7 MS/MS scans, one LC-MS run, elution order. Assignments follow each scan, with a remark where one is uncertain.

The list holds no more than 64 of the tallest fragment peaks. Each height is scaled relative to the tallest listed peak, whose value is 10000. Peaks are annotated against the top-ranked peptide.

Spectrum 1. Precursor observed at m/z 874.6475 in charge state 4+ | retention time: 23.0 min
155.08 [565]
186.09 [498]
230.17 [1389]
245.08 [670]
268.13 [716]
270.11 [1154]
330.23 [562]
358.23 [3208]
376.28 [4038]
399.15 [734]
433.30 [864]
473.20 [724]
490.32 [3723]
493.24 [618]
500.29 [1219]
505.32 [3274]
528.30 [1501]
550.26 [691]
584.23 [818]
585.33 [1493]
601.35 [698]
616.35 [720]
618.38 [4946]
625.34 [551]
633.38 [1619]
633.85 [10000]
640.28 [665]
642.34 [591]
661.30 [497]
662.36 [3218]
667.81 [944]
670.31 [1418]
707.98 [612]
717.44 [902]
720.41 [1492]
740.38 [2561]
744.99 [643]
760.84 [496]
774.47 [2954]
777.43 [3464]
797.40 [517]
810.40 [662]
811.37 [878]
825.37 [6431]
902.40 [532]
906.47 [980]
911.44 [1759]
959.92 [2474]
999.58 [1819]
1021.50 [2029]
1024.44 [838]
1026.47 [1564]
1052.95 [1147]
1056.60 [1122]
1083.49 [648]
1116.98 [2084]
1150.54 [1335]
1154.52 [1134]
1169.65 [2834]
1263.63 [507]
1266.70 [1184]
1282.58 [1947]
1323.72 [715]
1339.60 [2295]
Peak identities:
  376.28 y1
  505.32 y2
  633.38 y3
  720.41 y4
  777.43 y5
  906.47 y6
  1021.50 y7
  1150.54 y8
  1263.63 y9
  667.81 b9++
  760.84 b11++
  825.37 b12++
  902.40 b14++
  959.92 b15++
  640.28 b15+++
  1024.44 b16++
  1052.95 b17++
  1116.98 b18++
  744.99 b18+++
  616.35 y3-NH3
  270.11 internal PGD
  399.15 internal EPGD
  584.23 internal PGDEGQ
  230.17 cleaved tag
Best match: TEC[Carbamidomethyl]EGK[TMT6plex]REDEGEPGDEGQLEDEGSQEK[TMT6plex], probability 0.99
Protein: Transcription elongation factor A protein-like 3 (TCEAL3, Q969E4)

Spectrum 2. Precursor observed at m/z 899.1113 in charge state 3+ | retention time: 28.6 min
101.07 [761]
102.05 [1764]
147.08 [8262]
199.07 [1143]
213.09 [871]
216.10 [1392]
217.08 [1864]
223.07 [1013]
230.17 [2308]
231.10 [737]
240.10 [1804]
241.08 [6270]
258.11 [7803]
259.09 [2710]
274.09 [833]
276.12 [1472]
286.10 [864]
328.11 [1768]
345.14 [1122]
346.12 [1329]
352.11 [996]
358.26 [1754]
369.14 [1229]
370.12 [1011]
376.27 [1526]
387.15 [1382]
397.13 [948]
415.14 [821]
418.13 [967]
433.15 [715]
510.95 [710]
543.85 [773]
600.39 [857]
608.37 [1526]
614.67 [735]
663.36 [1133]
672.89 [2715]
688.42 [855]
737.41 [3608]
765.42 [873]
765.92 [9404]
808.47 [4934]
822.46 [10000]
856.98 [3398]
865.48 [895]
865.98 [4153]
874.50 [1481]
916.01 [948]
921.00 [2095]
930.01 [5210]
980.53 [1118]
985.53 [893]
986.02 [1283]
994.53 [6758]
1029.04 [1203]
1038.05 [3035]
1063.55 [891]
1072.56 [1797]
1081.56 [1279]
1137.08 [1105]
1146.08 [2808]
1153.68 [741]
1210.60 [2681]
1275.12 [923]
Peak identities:
  147.08 y1
  276.12 y2
  358.26 b1
  600.39 b3
  543.85 b5++
  608.37 b6++
  672.89 b7++
  737.41 b8++
  765.92 b9++
  822.46 b10++
  865.98 b11++
  930.01 b12++
  994.53 b13++
  1038.05 b14++
  1081.56 b15++
  1146.08 b16++
  1210.60 b17++
  1275.12 b18++
  258.11 y2-H2O
  259.09 y2-NH3
  387.15 y3-H2O
  856.98 b11-H2O++
  921.00 b12-H2O++
  985.53 b13-H2O++
  986.02 b13-NH3++
  1029.04 b14-H2O++
  1072.56 b15-H2O++
  1137.08 b16-H2O++
  199.07 internal ES-H2O
  216.10 internal SQ
  217.08 internal ES
  328.11 internal SEE-H2O
  345.14 internal SQE
  346.12 internal SEE
  433.15 internal ESSE
  101.07 imm. Q
  102.05 imm. E
  230.17 cleaved tag
Best match: [TMT6plex]-KLEK[TMT6plex]EEEEGISQESSEEEQ, probability 0.95
Protein: High mobility group protein HMG-I/HMG-Y (HMGA1, P17096)

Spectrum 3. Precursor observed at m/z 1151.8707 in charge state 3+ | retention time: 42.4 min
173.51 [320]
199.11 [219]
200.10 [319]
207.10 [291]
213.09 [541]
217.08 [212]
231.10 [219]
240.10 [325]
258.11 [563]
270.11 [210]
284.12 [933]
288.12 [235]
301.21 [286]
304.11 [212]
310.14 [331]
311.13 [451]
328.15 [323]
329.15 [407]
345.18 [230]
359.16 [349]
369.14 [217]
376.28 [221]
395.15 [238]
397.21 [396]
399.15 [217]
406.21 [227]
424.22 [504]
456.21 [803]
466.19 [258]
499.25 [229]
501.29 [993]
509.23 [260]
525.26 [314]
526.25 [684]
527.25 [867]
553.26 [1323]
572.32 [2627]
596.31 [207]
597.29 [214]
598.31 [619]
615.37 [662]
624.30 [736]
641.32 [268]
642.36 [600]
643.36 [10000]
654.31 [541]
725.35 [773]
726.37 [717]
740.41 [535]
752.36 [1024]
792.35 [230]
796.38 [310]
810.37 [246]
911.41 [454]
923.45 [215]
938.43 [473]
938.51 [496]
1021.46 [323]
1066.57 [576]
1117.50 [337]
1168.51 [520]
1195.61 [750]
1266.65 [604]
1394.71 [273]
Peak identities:
  207.10 y2
  1117.50 y11
  301.21 b1
  501.29 b3
  572.32 b4
  643.36 b5
  740.41 b6
  938.51 b8
  1066.57 b9
  1195.61 b10
  1266.65 b11
  1394.71 b12
  304.11 y3-H2O
  615.37 a5
  199.11 internal PT
  200.10 internal AQ
  213.09 internal PD
  217.08 internal DT
  231.10 internal ET
  240.10 internal QE-H2O
  258.11 internal QE
  270.11 internal GET-H2O
  284.12 internal APD
  288.12 internal GET
  310.14 internal TEP-H2O
  311.13 internal QEA-H2O
  328.15 internal TEP
  329.15 internal QEA
  359.16 internal TQE
  397.21 internal PDAL
  424.22 internal PPTQ
  456.21 internal PTQE
  526.25 internal PDALE
  527.25 internal PTQEA
  553.26 internal PPTQE
  624.30 internal PPTQEA
  654.31 internal PDALEQ
Best match: [TMT6plex]-AAEAAPPTQEAQGETEPTEQAPDALEQAADTS, probability 0.90
Protein: Cell cycle and apoptosis regulator protein 2 (CCAR2, Q8N163)

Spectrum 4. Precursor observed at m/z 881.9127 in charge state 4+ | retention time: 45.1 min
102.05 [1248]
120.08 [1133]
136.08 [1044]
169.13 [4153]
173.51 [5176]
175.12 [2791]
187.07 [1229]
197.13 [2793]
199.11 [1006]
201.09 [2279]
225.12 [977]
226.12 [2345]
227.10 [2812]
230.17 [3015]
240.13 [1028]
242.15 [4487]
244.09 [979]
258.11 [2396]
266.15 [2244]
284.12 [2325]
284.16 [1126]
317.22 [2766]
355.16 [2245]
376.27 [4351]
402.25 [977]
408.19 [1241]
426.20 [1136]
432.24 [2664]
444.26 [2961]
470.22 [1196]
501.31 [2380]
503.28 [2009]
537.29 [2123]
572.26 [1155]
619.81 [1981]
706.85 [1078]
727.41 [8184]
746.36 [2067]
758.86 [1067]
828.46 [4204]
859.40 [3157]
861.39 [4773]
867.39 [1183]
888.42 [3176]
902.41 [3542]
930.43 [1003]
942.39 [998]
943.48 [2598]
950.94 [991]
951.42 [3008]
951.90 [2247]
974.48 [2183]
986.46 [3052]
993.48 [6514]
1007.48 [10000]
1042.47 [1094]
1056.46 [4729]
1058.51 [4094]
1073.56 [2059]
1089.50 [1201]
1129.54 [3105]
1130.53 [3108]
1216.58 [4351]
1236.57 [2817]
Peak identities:
  175.12 y1
  402.25 y3
  501.31 y4
  727.41 y6
  828.46 y7
  943.48 y8
  1058.51 y9
  1129.54 y10
  1216.58 y11
  706.85 y13++
  444.26 b2
  1056.46 b18++
  986.46 b8-H3PO4
  758.86 b13-H3PO4++
  902.41 b16-H3PO4++
  942.39 b16-H2O++
  950.94 b17-H3PO4++
  1007.48 b18-H3PO4++
  266.15 internal PVS-H2O
  284.16 internal PVS
  470.22 internal PVSAD
  102.05 imm. E
  230.17 cleaved tag
Best match: [TMT6plex]-VDGET[Phospho]ASDSESRAESAPLPVSADDTPEVLNR with an M+1 precursor, probability 0.80 / [TMT6plex]-VDGETAS[Phospho]DSESRAESAPLPVSADDTPEVLNR with an M+1 precursor, probability 0.10
The peaks do not settle the modification site.
Protein: Phosphatidate cytidylyltransferase 2 (CDS2, O95674)

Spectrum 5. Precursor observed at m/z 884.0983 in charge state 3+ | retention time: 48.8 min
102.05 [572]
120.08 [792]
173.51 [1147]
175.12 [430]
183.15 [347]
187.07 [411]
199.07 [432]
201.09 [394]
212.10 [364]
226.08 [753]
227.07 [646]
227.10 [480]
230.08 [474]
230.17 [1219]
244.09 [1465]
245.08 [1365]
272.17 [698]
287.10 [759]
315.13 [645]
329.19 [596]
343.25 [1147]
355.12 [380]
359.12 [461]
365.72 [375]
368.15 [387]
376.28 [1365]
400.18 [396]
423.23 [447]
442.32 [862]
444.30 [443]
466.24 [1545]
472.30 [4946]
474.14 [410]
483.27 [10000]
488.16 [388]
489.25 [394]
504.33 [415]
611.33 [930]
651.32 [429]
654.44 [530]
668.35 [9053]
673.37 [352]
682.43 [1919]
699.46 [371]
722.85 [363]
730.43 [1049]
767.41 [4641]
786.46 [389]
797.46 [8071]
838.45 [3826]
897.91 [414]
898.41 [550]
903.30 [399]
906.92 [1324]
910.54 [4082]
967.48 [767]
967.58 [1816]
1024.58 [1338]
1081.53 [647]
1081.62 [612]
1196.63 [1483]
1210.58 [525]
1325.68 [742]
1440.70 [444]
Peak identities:
  175.12 y1
  272.17 y2
  329.19 y3
  483.27 y5
  611.33 y6
  668.35 y7
  767.41 y8
  838.45 y9
  1081.53 y11
  1210.58 y12
  343.25 b1
  472.30 b2
  682.43 b4
  797.46 b5
  910.54 b6
  1024.58 b8
  1196.63 b10
  1325.68 b11
  1440.70 b12
  466.24 y5-NH3
  651.32 y7-NH3
  444.30 a2
  654.44 a4
  201.09 internal EA
  212.10 internal PGG
  226.08 internal EN-H2O
  227.07 internal DE-H2O
  227.10 internal EP
  230.08 internal GGD
  244.09 internal EN
  245.08 internal DE
  287.10 internal GGGD
  315.13 internal NEA
  359.12 internal DEN
  488.16 internal EDEN
  102.05 imm. E
  230.17 cleaved tag
Best match: [TMT6plex]-LEPLDLGGGDEDENEAVGQPGGPR, probability 0.99
Protein: Superkiller complex protein 2 (SKIC2, Q15477)

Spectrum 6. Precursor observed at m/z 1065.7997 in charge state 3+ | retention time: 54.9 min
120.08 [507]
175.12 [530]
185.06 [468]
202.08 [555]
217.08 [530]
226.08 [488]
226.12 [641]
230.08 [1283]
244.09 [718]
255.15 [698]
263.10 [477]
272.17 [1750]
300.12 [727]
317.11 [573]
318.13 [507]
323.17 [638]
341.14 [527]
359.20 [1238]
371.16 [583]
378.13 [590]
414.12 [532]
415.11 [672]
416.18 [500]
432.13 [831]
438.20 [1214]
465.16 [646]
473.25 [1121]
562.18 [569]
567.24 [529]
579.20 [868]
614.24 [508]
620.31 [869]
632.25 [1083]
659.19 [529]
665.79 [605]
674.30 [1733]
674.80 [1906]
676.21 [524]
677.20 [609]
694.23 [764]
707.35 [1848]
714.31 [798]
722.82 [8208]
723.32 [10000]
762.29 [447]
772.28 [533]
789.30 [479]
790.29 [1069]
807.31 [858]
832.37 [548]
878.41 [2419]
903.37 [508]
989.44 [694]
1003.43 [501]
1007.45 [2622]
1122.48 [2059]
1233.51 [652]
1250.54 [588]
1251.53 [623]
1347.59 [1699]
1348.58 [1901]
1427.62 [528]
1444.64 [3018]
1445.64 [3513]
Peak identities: no ion series assigned
Best match: not identified

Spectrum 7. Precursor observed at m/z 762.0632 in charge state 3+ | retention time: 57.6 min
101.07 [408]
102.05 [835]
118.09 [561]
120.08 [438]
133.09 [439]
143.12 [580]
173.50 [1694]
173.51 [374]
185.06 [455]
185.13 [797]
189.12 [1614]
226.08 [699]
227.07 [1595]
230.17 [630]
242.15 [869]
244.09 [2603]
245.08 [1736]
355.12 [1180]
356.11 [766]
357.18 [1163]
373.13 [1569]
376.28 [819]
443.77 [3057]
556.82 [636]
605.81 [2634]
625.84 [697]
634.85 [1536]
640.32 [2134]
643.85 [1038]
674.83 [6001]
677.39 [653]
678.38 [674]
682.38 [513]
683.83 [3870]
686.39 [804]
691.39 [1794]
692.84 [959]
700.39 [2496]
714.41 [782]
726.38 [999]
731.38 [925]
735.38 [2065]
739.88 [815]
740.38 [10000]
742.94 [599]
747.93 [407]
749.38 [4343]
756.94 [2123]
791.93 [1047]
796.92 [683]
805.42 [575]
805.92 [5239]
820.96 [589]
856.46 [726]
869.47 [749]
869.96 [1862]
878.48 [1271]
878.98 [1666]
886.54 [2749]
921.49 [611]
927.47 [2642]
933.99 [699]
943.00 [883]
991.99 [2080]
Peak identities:
  118.09 y1
  189.12 y2
  605.81 b6++
  692.84 b8++
  749.38 b9++
  805.92 b10++
  869.96 b11++
  927.47 b12++
  991.99 b13++
  886.54 b4-H3PO4
  443.77 b4-H3PO4++
  556.82 b6-H3PO4++
  640.32 b7-H2O++
  643.85 b8-H3PO4++
  683.83 b8-H2O++
  700.39 b9-H3PO4++
  740.38 b9-H2O++
  756.94 b10-H3PO4++
  796.92 b10-H2O++
  820.96 b11-H3PO4++
  878.48 b12-H3PO4++
  943.00 b13-H3PO4++
  185.13 internal IA
  227.07 internal DE-H2O
  242.15 internal IQ
  244.09 internal QD
  245.08 internal DE
  355.12 internal QDE-H2O
  357.18 internal IQD
  373.13 internal QDE
  101.07 imm. Q
  102.05 imm. E
  230.17 cleaved tag
  878.98 b12-H3PO4++ 13C
Best match: [TMT6plex]-K[TMT6plex]ETS[Phospho]PESSLIQDEIAV, probability 0.90 / [TMT6plex]-K[TMT6plex]ET[Phospho]SPESSLIQDEIAV, probability 0.05
The peaks do not settle the modification site.
Protein: Microtubule-associated protein 2 (MAP2, P11137)

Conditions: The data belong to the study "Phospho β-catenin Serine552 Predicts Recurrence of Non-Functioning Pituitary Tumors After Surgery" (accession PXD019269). The sample analysed here came from Homo sapiens. Experimental condition: material: pituitary tumour tissue; clinical group: non-functioning pituitary tumour; extract: TiO2 phosphopeptide enrichment; tmt channels: non-invasive/non-recurrent (126), invasive (127, 129), recurrent (130); fraction: bRPLC fraction 12. Peptides were generated by digestion with trypsin. Instrument: LTQ Orbitrap (fragmentation by HCD).